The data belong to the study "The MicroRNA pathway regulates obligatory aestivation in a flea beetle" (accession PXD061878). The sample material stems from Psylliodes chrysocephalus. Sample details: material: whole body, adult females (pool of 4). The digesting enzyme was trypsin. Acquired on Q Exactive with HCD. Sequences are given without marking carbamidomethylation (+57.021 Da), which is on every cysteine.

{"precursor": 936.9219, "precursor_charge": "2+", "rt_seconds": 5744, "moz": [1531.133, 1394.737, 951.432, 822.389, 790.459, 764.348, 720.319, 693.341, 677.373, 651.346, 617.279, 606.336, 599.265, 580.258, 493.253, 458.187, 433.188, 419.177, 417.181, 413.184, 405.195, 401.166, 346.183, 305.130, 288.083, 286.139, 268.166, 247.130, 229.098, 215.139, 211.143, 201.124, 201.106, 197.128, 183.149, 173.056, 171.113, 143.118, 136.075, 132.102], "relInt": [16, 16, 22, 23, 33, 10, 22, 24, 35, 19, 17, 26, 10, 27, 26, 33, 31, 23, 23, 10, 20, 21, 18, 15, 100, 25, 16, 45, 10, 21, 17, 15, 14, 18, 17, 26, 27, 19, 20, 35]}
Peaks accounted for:
  132.10 y1
  247.13 y2
  286.14 y3-H2O
  288.08 int(DGD)
  401.17 y4-H2O
  413.18 b4-H2O
  417.18 int(MGLD)
  419.18 y4
  433.19 int(PMGF)
  580.26 int(PMGFF)
  617.28 b6-H2O
  693.34 int(PMGFFL)
  720.32 y7
  764.35 b7-H2O
Suggested sequence: TTPMGFFLEEMGLDGDL
Assignment confidence: very likely, 90%
Lower-ranked matches: none close
Precursor mass error: -1.5 ppm
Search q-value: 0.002
Taxon: Psylliodes chrysocephalus
Precursor neutral mass: 1871.829 Da
Specificity: one end was not made by the enzyme
Order not shown by the fragments: T1-E10, M11-L13, D14-G15